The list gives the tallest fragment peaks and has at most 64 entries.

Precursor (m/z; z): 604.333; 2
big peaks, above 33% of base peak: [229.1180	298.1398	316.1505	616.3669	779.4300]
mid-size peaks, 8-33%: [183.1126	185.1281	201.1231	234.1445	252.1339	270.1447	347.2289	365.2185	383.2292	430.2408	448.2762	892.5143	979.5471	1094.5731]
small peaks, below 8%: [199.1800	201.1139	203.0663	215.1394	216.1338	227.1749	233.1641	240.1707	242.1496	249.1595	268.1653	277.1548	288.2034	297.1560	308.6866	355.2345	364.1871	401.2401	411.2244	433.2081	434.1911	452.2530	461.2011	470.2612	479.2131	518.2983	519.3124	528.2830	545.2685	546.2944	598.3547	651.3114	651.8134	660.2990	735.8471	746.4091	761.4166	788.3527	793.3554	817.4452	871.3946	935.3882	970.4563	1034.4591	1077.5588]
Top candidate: LDSLYPATLSK - very strong
Molecular formula: C55H90N12O18
Backbone bonds with an ion: 9 of 10
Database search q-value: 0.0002
From protein: Glycosyl hydrolase, family 3 (CT0090, Q8KG78)
Neutral mass: 1206.651 Da
Residues the ladder does not order: S10-K11
Peak labels: a2 = 201.12, int DS = 203.07, int TL = 215.14, y2-H2O = 216.13, b2 = 229.12, y2 = 234.14, int LY-CO = 249.16, int PAT-H2O = 252.13, int PAT = 270.14, int LY = 277.15, b3-H2O = 298.14, y6 2+ = 308.69, b3 = 316.15, y3 = 347.23, int SLY = 364.19, int PATL = 383.23, b4-H2O = 411.22, int YPAT = 433.21, y4 = 448.28, int PATLS = 470.26, int DSLY = 479.21, y5 = 519.31, y6-H2O = 598.35, y6 = 616.37, y7-H2O = 761.42, y7 = 779.43, y8 = 892.51, y9 = 979.55, y10 = 1094.57

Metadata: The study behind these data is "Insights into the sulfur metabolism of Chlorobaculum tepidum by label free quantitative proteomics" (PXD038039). Origin (species): Chlorobaculum tepidum TLS. The sample: material: extracellular sulfur globules; time: 40 hours post incubation. Protease: trypsin. Which fragmentation method? HCD.